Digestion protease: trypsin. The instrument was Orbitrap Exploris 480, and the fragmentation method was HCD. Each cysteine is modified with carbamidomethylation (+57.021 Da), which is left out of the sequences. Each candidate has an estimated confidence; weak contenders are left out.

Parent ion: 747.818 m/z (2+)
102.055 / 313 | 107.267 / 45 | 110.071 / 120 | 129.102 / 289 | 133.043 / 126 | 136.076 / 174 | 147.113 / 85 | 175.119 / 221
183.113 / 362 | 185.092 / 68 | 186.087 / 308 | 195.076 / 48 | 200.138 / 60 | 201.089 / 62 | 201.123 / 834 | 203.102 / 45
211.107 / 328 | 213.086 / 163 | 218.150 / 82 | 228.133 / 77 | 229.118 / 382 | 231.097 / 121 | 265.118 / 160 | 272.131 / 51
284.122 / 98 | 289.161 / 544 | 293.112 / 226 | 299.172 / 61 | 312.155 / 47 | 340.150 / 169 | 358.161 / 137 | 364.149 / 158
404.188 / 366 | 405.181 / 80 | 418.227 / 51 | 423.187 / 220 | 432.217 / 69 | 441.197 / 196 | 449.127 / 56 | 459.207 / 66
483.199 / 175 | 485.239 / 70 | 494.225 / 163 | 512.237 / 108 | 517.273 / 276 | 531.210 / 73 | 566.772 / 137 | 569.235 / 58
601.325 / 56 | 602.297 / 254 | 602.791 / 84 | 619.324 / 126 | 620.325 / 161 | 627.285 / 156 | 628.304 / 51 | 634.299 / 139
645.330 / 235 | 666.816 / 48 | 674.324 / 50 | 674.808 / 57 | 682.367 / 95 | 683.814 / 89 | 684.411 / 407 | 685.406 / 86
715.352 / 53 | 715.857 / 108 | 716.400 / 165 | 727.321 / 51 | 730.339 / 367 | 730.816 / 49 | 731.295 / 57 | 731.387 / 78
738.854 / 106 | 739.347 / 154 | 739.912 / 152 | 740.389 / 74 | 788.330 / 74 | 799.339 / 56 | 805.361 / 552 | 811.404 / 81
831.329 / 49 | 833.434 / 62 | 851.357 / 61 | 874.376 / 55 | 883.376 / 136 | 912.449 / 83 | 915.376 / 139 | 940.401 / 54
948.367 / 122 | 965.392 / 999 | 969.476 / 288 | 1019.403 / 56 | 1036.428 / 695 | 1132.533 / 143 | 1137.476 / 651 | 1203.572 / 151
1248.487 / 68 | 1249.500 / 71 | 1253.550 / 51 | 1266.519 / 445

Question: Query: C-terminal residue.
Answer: Arginine, written R.

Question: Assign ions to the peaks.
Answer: 175.119 -> y1 +R, 289.161 -> y2 +N, 404.188 -> y3 +D, 517.273 -> y4 +L, 645.330 -> y5 +Q, 805.361 -> y6 +C, 965.392 -> y7 +C, 483.199 -> y7^2, 1036.428 -> y8 +A, 1137.476 -> y9 +T, 1266.519 -> y10 +E, 229.118 -> b2 +EV, 358.161 -> b3 +E, 459.207 -> b4 +T, 628.304 -> y5-NH3, 788.330 -> y6-NH3, 948.367 -> y7-NH3, 1019.403 -> y8-NH3, 1249.500 -> y10-NH3, 211.107 -> b2-H2O, 340.150 -> b3-H2O, 441.197 -> b4-H2O, 512.237 -> b5-H2O, 102.055 -> a1, 201.123 -> a2, 203.102 -> int. ET-CO, 213.086 -> int. ET-H2O, 231.097 -> int. ET, 449.127 -> int. CCQ, 133.043 -> imm. C(cam)

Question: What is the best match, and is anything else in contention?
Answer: EVETACCQLDNR
Conf.: 0.99

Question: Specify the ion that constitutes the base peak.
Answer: The peak at m/z 965.392 is assigned to y7, which represents the last 7 residues (CCQLDNR), charge 1+.

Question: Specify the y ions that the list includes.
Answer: y1, y2, y3, y4, y5, y6, y7, y8, y9 and y10.

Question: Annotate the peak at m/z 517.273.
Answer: m/z 517.273 corresponds to y4, i.e. the last 4 residues (LDNR), charge 1+.